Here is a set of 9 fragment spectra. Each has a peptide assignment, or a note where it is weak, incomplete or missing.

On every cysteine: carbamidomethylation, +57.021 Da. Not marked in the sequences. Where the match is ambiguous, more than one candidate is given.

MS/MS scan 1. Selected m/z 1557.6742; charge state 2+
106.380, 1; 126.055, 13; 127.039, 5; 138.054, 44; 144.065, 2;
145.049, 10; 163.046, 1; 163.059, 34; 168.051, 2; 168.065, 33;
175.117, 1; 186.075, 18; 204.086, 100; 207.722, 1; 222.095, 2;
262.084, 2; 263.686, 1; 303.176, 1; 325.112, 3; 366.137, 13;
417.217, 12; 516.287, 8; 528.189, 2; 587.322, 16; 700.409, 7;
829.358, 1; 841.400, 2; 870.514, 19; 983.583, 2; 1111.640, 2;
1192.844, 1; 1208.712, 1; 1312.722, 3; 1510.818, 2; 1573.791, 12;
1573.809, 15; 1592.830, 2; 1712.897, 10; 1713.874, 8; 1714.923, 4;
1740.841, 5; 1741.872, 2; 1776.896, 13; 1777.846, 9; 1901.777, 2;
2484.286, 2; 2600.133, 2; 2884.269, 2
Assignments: [(175.117, "y1 +R"), (303.176, "y2 +Q"), (417.217, "y3 +N"), (516.287, "y4 +V"), (587.322, "y5 +A"), (700.409, "y6 +L"), (870.514, "y8 +GL"), (983.583, "y9 +L"), (1111.640, "y10 +Q"), (1312.722, "y12 +SN"), (262.084, "b2 +NM(ox)"), (138.054, "ox HexNAc fragment"), (144.065, "ox HexNAc fragment"), (168.065, "ox HexNAc-2H2O"), (186.075, "ox HexNAc-H2O"), (204.086, "ox HexNAc"), (366.137, "ox HexHexNAc"), (528.189, "ox Hex2HexNAc"), (1573.809, "Y0"), (1776.896, "Y1")]
Ranked matches:
  N(HexNAc2Hex7)M(ox)SNQLGLLAVNQR - 90%
Mods: an N-glycan of composition HexNAc2Hex7 on N1 and oxidation on M2
Chemical formula: C122H208N24O67S
Mass error: +0.4 ppm
Bond coverage: 10 of 13
Order taken from the database: N1-M2, S3-N4, G7-L8

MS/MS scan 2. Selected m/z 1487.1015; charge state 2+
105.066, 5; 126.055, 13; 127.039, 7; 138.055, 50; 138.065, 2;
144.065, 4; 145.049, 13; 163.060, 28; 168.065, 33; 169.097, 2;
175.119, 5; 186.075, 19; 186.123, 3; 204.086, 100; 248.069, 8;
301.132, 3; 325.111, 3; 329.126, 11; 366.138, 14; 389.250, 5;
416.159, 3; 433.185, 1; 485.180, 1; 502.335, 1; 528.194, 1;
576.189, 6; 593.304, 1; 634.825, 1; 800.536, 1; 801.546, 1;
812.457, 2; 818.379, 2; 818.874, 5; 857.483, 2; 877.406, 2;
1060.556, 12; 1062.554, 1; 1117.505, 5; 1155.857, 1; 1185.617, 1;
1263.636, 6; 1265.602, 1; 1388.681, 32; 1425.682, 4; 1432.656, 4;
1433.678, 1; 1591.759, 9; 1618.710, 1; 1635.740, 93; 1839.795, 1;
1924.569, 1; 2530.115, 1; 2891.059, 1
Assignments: [(175.119, "y1 +R"), (389.250, "y3 +TI"), (502.335, "y4 +I"), (857.483, "y8"), (593.304, "y11++ +PAC"), (248.069, "b2 +SC"), (416.159, "b4 +PA"), (576.189, "b5 +C"), (138.055, "ox HexNAc fragment"), (144.065, "ox HexNAc fragment"), (168.065, "ox HexNAc-2H2O"), (186.075, "ox HexNAc-H2O"), (204.086, "ox HexNAc"), (366.138, "ox HexHexNAc"), (528.194, "ox Hex2HexNAc"), (818.379, "Y1++"), (1432.656, "Y0"), (1635.740, "Y1"), (169.097, "int. PA"), (329.126, "int. CPA")]
Ranked matches:
  SCPACPGSN(HexNAc2Hex7)ITIR - 90%
Mods: an N-glycan of composition HexNAc2Hex7 on N9
Chemical formula: C115H193N21O65S2
Mass error: +0.0 ppm
Bond coverage: 6 of 12
Order taken from the database: S1-C2, P3-A4, P6-N9, T11-I12

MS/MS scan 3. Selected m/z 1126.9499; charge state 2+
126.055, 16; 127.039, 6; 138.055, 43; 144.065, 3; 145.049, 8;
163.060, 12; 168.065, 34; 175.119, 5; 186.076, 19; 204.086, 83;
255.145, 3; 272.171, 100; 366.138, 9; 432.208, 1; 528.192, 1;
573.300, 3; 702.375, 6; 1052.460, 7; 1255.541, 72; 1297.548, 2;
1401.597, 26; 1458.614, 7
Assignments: [(175.119, "y1 +R"), (272.171, "y2 +P"), (573.300, "y5 +SVD"), (255.145, "y2-NH3"), (138.055, "ox HexNAc fragment"), (144.065, "ox HexNAc fragment"), (168.065, "ox HexNAc-2H2O"), (186.076, "ox HexNAc-H2O"), (204.086, "ox HexNAc"), (366.138, "ox HexHexNAc"), (528.192, "ox Hex2HexNAc"), (1052.460, "Y0"), (1255.541, "Y1"), (1401.597, "Y1+Fuc"), (1458.614, "Y2")]
Ranked matches:
  SYN(HexNAc2Hex4Fuc1)DSVDPR - 90%
Mods: an N-glycan of composition HexNAc2Hex4Fuc1 on N3
Chemical formula: C89H141N15O52
Mass error: +0.1 ppm
Bond coverage: 3 of 8
Order taken from the database: S1-D4, S5-D7

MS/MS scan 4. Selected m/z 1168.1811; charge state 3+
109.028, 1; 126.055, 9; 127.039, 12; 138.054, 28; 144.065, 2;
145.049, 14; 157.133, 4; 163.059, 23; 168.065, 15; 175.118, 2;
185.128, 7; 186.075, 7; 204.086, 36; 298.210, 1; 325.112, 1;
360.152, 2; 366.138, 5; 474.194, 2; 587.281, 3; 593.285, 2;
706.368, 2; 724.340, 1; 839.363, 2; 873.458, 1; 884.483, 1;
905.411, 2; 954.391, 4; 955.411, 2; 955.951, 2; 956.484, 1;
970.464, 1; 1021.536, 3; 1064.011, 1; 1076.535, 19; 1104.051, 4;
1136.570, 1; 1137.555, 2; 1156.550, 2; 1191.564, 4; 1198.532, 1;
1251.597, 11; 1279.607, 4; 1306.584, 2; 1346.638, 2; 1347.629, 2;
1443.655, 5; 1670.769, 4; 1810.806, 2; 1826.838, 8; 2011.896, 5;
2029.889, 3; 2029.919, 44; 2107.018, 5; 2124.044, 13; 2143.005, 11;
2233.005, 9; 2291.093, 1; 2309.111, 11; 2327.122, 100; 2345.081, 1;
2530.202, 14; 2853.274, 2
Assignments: [(175.118, "y1 +R"), (873.458, "y7"), (1826.838, "y15"), (970.464, "y16++ +L"), (185.128, "b2 +AL"), (298.210, "b3 +L"), (884.483, "b8"), (1021.536, "b9 +H"), (1136.570, "b10 +D"), (1251.597, "b11 +D"), (905.411, "y15-NH3++"), (157.133, "a2"), (138.054, "ox HexNAc fragment"), (144.065, "ox HexNAc fragment"), (168.065, "ox HexNAc-2H2O"), (186.075, "ox HexNAc-H2O"), (204.086, "ox HexNAc"), (366.138, "ox HexHexNAc"), (1346.638, "Y3++"), (2124.044, "Y0"), (2327.122, "Y1"), (2530.202, "Y2"), (360.152, "int. PFD"), (474.194, "int. PFDN"), (587.281, "int. PFDNL"), (724.340, "int. PFDNLH")]
Ranked matches:
  ALLPFDNLHDDPCLLTN(HexNAc2Hex6)R - 90%
Mods: an N-glycan of composition HexNAc2Hex6 on N17
Chemical formula: C145H232N28O69S
Mass error: -0.3 ppm
Bond coverage: 7 of 17
Order taken from the database: A1-L2, P4-L8, P12-N17

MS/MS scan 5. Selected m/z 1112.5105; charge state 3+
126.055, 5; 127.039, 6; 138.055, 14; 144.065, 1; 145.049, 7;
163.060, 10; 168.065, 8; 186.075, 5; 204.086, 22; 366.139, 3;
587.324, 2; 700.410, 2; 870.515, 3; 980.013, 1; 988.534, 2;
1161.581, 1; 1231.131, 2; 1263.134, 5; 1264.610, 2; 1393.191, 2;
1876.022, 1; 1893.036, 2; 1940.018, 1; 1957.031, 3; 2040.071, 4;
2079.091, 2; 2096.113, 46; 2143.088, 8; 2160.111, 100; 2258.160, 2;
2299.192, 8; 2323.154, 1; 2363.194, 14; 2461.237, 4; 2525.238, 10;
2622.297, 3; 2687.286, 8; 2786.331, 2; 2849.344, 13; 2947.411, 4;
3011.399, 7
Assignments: no ion series assigned
Ranked matches: unknown

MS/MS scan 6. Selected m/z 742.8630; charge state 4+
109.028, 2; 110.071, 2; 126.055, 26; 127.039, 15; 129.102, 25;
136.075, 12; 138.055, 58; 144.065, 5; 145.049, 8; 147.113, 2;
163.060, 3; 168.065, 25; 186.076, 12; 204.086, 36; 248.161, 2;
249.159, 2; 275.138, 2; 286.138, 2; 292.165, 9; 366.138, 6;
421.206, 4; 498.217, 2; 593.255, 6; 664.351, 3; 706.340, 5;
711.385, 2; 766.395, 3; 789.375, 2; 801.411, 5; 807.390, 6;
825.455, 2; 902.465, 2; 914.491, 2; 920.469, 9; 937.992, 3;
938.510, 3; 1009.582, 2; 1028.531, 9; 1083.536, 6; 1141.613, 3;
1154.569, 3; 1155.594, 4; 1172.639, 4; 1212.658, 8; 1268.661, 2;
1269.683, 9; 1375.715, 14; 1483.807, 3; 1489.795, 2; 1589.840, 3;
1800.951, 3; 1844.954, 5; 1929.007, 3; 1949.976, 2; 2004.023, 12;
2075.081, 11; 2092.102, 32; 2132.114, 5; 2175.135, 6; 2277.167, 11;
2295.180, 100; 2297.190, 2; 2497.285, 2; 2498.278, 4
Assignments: [(147.113, "y1 +K"), (248.161, "y2 +T"), (825.455, "y7"), (1009.582, "y9 +AI"), (1172.639, "y10 +Y"), (1800.951, "y16"), (292.165, "b2 +YK"), (421.206, "b3 +E"), (593.255, "b5 +GD"), (706.340, "b6 +L"), (807.390, "b7 +T"), (920.469, "b8 +L"), (1083.536, "b9 +Y"), (1154.569, "b10 +A"), (1844.954, "b16"), (129.102, "y1-H2O"), (275.138, "b2-NH3"), (789.375, "b7-H2O"), (902.465, "b8-H2O"), (138.055, "ox HexNAc fragment"), (144.065, "ox HexNAc fragment"), (168.065, "ox HexNAc-2H2O"), (186.076, "ox HexNAc-H2O"), (204.086, "ox HexNAc"), (366.138, "ox HexHexNAc"), (2092.102, "Y0"), (2295.180, "Y1"), (2498.278, "Y2"), (286.138, "int. GDL"), (110.071, "imm. H"), (136.075, "imm. Y")]
Ranked matches:
  YKEGDLTLYAINLHNVTK carrying about 876 Da of N-glycan of unsettled composition - 90%

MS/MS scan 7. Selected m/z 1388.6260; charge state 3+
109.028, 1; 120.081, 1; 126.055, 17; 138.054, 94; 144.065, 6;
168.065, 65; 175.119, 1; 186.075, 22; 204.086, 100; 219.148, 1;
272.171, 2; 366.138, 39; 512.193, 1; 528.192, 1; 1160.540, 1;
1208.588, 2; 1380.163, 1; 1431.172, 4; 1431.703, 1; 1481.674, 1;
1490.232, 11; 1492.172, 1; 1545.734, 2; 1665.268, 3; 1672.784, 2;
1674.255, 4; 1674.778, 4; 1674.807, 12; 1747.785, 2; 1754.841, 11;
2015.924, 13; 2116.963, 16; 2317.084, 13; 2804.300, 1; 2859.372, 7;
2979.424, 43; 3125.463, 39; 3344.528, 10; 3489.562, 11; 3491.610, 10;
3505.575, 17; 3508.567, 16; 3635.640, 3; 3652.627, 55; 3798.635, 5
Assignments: [(175.119, "y1 +R"), (1674.807, "y14"), (2015.924, "y17 +PED"), (2116.963, "y18 +T"), (2317.084, "y20 +TV"), (1208.588, "y21++ +V"), (219.148, "a2"), (138.054, "ox HexNAc fragment"), (144.065, "ox HexNAc fragment"), (168.065, "ox HexNAc-2H2O"), (186.075, "ox HexNAc-H2O"), (204.086, "ox HexNAc"), (366.138, "ox HexHexNAc"), (512.193, "ox HexHexNAcFuc"), (528.192, "ox Hex2HexNAc"), (1490.232, "Y1++"), (1672.784, "Y3++"), (2979.424, "Y1"), (3125.463, "Y1+Fuc"), (3344.528, "Y3"), (120.081, "imm. F")]
Ranked matches:
  FVNVTVTPEDQCRPNNVCTGVLTR with an N-glycan of about 1388 Da, composition not settled - 90%

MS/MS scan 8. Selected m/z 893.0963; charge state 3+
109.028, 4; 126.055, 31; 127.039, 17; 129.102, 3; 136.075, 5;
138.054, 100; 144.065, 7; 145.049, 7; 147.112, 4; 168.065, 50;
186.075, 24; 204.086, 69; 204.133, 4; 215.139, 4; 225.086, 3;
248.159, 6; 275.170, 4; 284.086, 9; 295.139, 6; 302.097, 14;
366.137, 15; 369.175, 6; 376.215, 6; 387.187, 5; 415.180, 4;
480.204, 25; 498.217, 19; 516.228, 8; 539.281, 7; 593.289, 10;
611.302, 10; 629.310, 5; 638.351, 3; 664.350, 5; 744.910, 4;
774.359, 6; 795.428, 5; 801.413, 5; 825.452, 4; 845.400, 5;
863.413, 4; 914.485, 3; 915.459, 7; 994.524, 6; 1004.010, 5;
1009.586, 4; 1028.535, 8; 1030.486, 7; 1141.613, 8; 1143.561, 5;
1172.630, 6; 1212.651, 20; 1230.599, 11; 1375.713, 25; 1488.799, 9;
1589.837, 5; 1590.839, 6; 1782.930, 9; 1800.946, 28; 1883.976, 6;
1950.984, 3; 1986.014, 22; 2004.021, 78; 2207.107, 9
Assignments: [(147.112, "y1 +K"), (248.159, "y2 +T"), (825.452, "y7"), (1172.630, "y10 +YAI"), (302.097, "b3 +EGD"), (415.180, "b4 +L"), (516.228, "b5 +T"), (629.310, "b6 +L"), (863.413, "b8 +YA"), (129.102, "y1-H2O"), (284.086, "b3-H2O"), (498.217, "b5-H2O"), (611.302, "b6-H2O"), (774.359, "b7-H2O"), (845.400, "b8-H2O"), (387.187, "a4"), (138.054, "ox HexNAc fragment"), (144.065, "ox HexNAc fragment"), (168.065, "ox HexNAc-2H2O"), (186.075, "ox HexNAc-H2O"), (204.086, "ox HexNAc"), (366.137, "ox HexHexNAc"), (1800.946, "Y0"), (2004.021, "Y1"), (2207.107, "Y2"), (215.139, "int. LT"), (136.075, "imm. Y")]
Ranked matches:
  EGDLTLYAINLHNVTK carrying about 876 Da of N-glycan of unsettled composition - 90%

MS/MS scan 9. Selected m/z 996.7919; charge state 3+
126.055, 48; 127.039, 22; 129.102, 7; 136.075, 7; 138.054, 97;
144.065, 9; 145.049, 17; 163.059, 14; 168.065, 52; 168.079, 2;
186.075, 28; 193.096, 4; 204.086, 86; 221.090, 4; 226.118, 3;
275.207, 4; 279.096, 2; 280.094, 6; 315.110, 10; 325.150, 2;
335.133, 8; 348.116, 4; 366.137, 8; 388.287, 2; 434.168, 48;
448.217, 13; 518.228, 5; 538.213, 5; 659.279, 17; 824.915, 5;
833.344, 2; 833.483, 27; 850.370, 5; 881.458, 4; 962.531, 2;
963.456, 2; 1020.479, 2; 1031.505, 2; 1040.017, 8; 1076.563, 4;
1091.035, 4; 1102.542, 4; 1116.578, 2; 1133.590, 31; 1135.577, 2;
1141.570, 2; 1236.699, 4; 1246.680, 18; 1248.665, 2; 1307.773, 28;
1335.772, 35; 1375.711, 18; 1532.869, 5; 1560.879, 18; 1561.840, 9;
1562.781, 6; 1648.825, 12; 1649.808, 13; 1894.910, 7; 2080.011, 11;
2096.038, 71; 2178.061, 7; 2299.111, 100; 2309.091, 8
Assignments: [(275.207, "y2 +KK"), (388.287, "y3 +L"), (833.483, "y7"), (962.531, "y8 +E"), (1076.563, "y9 +N"), (1133.590, "y10 +G"), (1246.680, "y11 +L"), (1375.711, "y12 +E"), (1648.825, "y14 +SW"), (824.915, "y14++"), (881.458, "y15++ +I"), (221.090, "b2 +GY"), (335.133, "b3 +N"), (448.217, "b4 +I"), (850.370, "b7 +SWE"), (963.456, "b8 +L"), (1020.479, "b9 +G"), (129.102, "y1-H2O"), (1116.578, "y10-NH3"), (518.228, "b5-NH3"), (833.344, "b7-NH3"), (193.096, "a2"), (138.054, "ox HexNAc fragment"), (144.065, "ox HexNAc fragment"), (168.065, "ox HexNAc-2H2O"), (186.075, "ox HexNAc-H2O"), (204.086, "ox HexNAc"), (366.137, "ox HexHexNAc"), (2096.038, "Y0"), (2299.111, "Y1"), (136.075, "imm. Y")]
Ranked matches:
  GYN(HexNAc2Hex3)ISWELGNEPNSFLKK - 90%
Mods: an N-glycan of composition HexNAc2Hex3 on N3
Chemical formula: C130H198N26O54
Mass error: -0.3 ppm
Bond coverage: 11 of 17
Order taken from the database: G1-Y2, S5-W6, P12-F15

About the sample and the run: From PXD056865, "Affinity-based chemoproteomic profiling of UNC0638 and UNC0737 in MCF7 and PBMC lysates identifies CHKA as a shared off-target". Material from Homo sapiens was analysed. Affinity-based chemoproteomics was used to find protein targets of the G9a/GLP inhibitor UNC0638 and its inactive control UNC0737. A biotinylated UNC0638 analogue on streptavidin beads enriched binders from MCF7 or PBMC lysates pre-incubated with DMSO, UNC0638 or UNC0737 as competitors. Enzyme: trypsin. Recorded on Q Exactive. Fragment peaks have been charge-reduced to 1+ wherever their charge could be determined.